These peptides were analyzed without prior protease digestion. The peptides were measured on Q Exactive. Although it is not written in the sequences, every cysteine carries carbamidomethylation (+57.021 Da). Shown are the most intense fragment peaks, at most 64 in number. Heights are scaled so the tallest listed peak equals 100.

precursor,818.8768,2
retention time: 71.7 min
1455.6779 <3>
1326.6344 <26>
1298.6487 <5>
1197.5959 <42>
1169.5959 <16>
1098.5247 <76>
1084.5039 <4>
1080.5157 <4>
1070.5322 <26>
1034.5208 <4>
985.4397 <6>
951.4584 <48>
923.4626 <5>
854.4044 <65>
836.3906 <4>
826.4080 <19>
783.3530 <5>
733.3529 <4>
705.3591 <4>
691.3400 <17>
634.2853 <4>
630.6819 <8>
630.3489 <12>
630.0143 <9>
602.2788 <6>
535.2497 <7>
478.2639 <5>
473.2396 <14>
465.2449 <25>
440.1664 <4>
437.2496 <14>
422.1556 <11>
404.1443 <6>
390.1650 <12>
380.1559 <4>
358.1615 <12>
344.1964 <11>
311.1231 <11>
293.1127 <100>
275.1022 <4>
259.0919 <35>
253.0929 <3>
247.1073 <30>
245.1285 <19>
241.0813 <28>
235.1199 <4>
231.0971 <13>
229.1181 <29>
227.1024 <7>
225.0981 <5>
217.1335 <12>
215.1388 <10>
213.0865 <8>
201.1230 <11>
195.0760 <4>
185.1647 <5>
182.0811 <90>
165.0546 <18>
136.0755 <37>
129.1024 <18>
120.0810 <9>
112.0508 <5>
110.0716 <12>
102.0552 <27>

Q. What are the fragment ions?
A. y1 = 182.08 | y2 = 311.12 | y3 = 440.17 | y6 = 783.35 | b4 = 465.24 | b6 = 691.34 | b7 = 854.40 | b8 = 951.46 | b9 = 1098.52 | b10 = 1197.60 | b11 = 1326.63 | b12 = 1455.68 | y2-H2O = 293.11 | y3-H2O = 422.16 | b7-H2O = 836.39 | b9-H2O = 1080.52 | a2 = 185.16 | a4 = 437.25 | a7 = 826.41 | a8 = 923.46 | a9 = 1070.53 | a10 = 1169.60 | a11 = 1298.65 | int VE-CO = 201.12 | int PF-CO = 217.13 | int DH-CO = 225.10 | int PE = 227.10 | int VE = 229.12 | int EE-CO = 231.10 | int HP = 235.12 | int EE-H2O = 241.08 | int PF = 245.13 | int DH = 253.09 | int EE = 259.09 | int PFV = 344.20 | int VEE = 358.16 | int PEY = 390.17 | int PFVE = 473.24 | int PFVEE = 602.28 | int PEYPF = 634.29 | int PEYPFV = 733.35 | imm(E) = 102.06 | imm(H) = 110.07 | imm(F) = 120.08 | imm(Y) = 136.08

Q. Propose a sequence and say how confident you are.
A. LVDHPEYPFVEEY
Probability correct: 99%
Runners-up: -

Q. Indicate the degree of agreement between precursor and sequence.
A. Theoretical m/z 818.8801; mass error -4.1 ppm.

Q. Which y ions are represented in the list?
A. y1, y2, y3 and y6.

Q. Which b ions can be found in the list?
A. b4, b6, b7, b8, b9, b10, b11 and b12.

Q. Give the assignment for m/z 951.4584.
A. m/z: 951.4584 | Ion: b8 | Description: the first 8 residues (LVDHPEYP), charge 1+